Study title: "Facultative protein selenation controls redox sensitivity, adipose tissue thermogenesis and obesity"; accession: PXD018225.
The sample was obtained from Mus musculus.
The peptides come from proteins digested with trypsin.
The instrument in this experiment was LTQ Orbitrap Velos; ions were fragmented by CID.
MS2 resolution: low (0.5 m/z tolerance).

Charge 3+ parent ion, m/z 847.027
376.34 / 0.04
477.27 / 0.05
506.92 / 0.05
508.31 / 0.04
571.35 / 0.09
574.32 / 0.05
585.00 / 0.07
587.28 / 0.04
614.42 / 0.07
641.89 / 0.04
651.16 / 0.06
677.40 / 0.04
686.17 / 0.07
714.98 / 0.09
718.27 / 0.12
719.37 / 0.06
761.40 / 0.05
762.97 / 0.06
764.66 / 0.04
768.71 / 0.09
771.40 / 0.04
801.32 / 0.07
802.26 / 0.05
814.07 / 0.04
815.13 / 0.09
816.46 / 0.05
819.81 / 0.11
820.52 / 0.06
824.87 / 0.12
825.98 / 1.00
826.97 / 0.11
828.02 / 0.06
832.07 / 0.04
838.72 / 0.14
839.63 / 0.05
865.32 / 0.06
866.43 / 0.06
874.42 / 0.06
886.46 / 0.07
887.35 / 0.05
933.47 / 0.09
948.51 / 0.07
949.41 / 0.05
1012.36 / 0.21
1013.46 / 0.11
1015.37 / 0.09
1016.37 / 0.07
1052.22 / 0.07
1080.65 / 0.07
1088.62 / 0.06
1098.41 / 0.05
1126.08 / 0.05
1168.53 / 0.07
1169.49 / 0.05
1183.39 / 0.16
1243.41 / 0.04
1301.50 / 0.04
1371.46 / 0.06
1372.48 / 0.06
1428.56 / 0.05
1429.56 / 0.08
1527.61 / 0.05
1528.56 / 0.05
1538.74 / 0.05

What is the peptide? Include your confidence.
{"(+229.16)-EC(+125.05)PSDEC(+125.05)GAGVFM(+15.99)GSHFDR": "99%"}

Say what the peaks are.
574.32 (y4), 587.28 (b2), 714.98 (b10^2), 718.27 (y6), 719.37 (y6 isotope), 762.97 (y13^2), 771.40 (b4), 865.32 (y7), 886.46 (b5), 887.35 (b5 isotope), 1012.36 (y8), 1013.46 (y8 isotope), 1015.37 (b6), 1016.37 (b6 isotope), 1168.53 (y10), 1169.49 (y10 isotope), 1183.39 (b18^2), 1243.41 (b7), 1371.46 (b9), 1372.48 (b9 isotope), 1428.56 (b10), 1527.61 (b11), 1528.56 (b11 isotope)

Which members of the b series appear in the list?
b2, b4, b5, b6, b7, b9, b10, b11 and b18.

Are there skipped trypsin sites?
None present.